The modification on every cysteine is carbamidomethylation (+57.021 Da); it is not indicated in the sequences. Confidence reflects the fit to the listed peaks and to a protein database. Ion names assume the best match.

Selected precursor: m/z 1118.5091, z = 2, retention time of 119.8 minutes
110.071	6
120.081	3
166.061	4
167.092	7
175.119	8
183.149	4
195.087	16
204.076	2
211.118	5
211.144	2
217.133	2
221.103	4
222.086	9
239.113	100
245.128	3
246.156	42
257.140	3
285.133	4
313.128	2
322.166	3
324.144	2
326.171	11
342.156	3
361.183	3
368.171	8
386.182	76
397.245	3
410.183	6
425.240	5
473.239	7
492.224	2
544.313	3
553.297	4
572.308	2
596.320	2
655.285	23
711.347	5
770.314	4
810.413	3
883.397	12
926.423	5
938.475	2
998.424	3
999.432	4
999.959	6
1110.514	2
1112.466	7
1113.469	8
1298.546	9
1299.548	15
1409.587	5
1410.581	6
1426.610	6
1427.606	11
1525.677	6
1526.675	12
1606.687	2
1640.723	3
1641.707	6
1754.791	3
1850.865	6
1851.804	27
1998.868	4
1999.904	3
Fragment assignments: 175.12: y1 +R, 246.16: y2 +A, 361.18: y3 +D, 492.22: y4 +M, 655.29: y5 +Y, 770.31: y6 +D, 883.40: y7 +L, 998.42: y8 +D, 1112.47: y9 +N, 1298.55: y10 +W, 1426.61: y11 +Q, 1525.68: y12 +V, 239.11: b2 +TH, 386.18: b3 +F, 596.32: b5 +PL, 711.35: b6 +D, 810.41: b7 +V, 938.48: b8 +Q, 1409.59: y11-NH3, 221.10: b2-H2O, 368.17: b3-H2O, 211.12: a2, 183.15: int. PL-CO, 211.14: int. PL, 217.13: int. FP-CO, 245.13: int. FP, 257.14: int. HF-CO, 285.13: int. HF, 326.17: int. PLD, 425.24: int. PLDV, 473.24: int. FPLD, 553.30: int. PLDVQ, 110.07: imm(H), 120.08: imm(F), 999.43: y8+i, 1113.47: y9+i, 1299.55: y10+i, 1410.58: y11-NH3+i
Candidate: THFPLDVQWNDLDYMDAR (99%)
PTMs: none
Molecular formula: C100H142N26O31S
Calculated monoisotopic mass: 2235.0055 Da
Precursor mass error: -0.8 ppm
From protein: Lysosomal alpha-glucosidase (Gaa, P70699)
Taxon: Mus musculus
Order not shown by the fragments: T1-H2, P4-L5

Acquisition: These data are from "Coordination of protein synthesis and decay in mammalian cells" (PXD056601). The sample was sourced from Mus musculus. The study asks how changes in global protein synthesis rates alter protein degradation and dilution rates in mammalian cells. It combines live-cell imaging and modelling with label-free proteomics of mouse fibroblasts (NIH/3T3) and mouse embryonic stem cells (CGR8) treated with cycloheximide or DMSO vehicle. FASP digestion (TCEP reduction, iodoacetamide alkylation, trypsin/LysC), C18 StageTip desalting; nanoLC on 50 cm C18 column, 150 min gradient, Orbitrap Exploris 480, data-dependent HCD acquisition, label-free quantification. Digest: trypsin. Acquired on Orbitrap Exploris 480 with HCD.